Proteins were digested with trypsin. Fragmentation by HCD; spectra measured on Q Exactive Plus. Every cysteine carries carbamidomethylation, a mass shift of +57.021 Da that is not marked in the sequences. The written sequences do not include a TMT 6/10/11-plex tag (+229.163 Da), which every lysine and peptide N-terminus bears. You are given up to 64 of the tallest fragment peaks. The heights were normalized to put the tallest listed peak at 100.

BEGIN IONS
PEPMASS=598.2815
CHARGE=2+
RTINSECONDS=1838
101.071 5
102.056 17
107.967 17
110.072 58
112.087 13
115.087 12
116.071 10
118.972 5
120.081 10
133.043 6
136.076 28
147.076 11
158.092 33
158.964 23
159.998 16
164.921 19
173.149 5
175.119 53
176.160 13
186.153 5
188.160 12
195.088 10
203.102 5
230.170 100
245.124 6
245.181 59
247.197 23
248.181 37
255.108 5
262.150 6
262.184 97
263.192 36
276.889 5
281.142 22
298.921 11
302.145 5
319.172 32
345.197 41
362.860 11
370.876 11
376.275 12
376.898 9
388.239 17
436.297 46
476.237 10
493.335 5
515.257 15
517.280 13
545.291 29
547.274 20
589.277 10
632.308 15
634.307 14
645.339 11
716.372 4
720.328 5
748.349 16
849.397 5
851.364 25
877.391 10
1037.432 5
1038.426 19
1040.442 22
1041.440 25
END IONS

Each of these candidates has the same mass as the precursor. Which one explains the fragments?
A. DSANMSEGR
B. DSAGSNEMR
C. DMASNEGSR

C

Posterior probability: 0.99
Peaks accounted for:
175.119	y1
262.150	y2
319.172	y3
720.328	y7
851.364	y8
345.197	b1
476.237	b2
547.274	b3
634.307	b4
748.349	b5
877.391	b6
158.092	y1-NH3
245.124	y2-NH3
302.145	y3-NH3
849.397	a6
589.277	parent-H2O 2+
102.056	E immonium
112.087	R-NH3 immonium
230.170	whole tag